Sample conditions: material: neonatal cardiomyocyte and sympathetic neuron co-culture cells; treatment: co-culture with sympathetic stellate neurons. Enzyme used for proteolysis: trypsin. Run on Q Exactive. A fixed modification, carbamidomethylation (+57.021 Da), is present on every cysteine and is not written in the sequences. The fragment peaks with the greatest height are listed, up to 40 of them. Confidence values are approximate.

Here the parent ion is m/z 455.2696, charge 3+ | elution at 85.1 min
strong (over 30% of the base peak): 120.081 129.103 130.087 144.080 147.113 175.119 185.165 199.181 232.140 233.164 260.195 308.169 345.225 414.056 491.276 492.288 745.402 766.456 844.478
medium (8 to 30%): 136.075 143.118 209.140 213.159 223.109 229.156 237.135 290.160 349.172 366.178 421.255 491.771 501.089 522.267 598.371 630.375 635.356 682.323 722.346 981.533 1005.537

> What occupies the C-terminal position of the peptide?
The residue is lysine (K).

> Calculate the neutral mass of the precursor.
1362.787 Da, obtained as 3 × (m/z − 1.00728).

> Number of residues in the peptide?
Its length is 12 residues.

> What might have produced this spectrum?
VLGIHVDIQELK
Posterior probability: 0.99
Alternative assignments: none

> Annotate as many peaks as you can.
y1-18 129.103
y1-17 130.087
y1 147.113
a2 185.165
b2 213.159
y2 260.195
GIH internal 308.169
LGIH internal 421.255
y8(2+) 491.276
y5 630.375
y6 745.402
y7 844.478
y8 981.533

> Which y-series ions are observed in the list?
y1, y2, y5, y6, y7 and y8.

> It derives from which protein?
Cell surface glycoprotein MUC18 (Mcam, Q9EPF2), residues 147 to 158.